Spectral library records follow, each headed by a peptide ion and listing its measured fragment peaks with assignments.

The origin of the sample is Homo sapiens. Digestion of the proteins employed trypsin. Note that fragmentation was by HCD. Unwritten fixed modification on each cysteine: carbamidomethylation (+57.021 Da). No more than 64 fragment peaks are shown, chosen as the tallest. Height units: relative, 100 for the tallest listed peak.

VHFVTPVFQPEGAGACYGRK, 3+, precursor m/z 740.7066
101.07 28 immonium Q
102.06 5 immonium E
110.07 21 immonium H
120.08 82 immonium F
129.10 28 y1-18
130.09 14 y1-17
136.08 20 immonium Y
147.11 23 y1
165.10 11
166.06 30
169.13 4 internal PV-28
197.13 11 internal PV
199.11 6 internal TP
199.18 5
201.12 11 internal VT
209.14 16 a2
220.11 26
227.10 13 internal PE
237.14 81 b2
258.14 4
260.20 9
276.13 19 internal FQ
284.12 6 internal PEG
299.06 13
341.19 5 b6^2
384.20 46 b3
470.23 5 y9^2
472.26 8 internal PVFQ
483.27 17 b4
566.31 15 b5-18
583.27 49 y11^2
584.32 19 b5
627.96 11
630.00 14
633.39 6
638.30 5 y12-18^2
638.80 21 y12-17^2
681.37 10 b6
708.02 5
708.35 10
720.83 4 y13^2
735.36 4
780.44 40 b7
810.39 11 y15-17^2
811.39 24 y7
818.90 28 y15^2
852.39 4
869.43 19 y16^2
896.46 10
909.94 4 y17-18^2
910.46 5 y17-17^2
919.46 10
919.95 5
927.51 19 b8
939.45 27 y9
940.44 18
942.43 5
981.46 9
992.49 20 y18^2
1055.57 18 b9
1069.49 4
1165.55 100 y11
1293.59 5 y12
1441.65 5
Conf.: 0.99

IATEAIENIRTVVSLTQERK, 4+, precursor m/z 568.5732
102.06 14 immonium E
120.08 11
140.07 8
145.10 10 internal AT-28
147.11 10 y1
155.08 8 internal AT-18
157.13 88 a2
168.07 9
173.09 16 internal AT
173.13 9 internal TV-28
185.09 10
185.13 62 b2
185.16 9
201.12 53 internal TV
203.10 55 internal TE-28
213.09 12 internal TE-18
229.12 48
231.10 53 internal TE
284.13 16 internal ATE-18
301.19 8
302.14 37 internal ATE
303.21 12 y2
328.19 17
331.19 15 y5^2
373.17 8 internal ATEA
431.24 8 y7^2
432.26 10 y3
457.29 8
535.80 17
536.05 10
550.31 8
551.28 31
553.31 9
560.32 16 y4
564.07 14 precursor-18^4
564.32 9 precursor-17^4
596.01 17 y15^3
596.34 21 y15^3 isotope
604.86 27
619.69 49 y16^3
627.39 9
633.37 71
656.70 14
661.36 37 y5
662.71 16 y17^3
689.91 47
696.39 26 y18^3
714.06 18
715.42 8 y12^2
720.07 14 y19^3
739.45 16
755.44 10
772.45 26 y13^2
773.44 11
828.46 11 y14-17^2
836.97 67 y14^2
861.48 31 y7
864.98 11
868.54 16
893.52 51 y15^2
920.52 17 b17^2
929.03 100 y16^2
960.55 18 y8
993.55 22 y17^2
Conf.: 0.99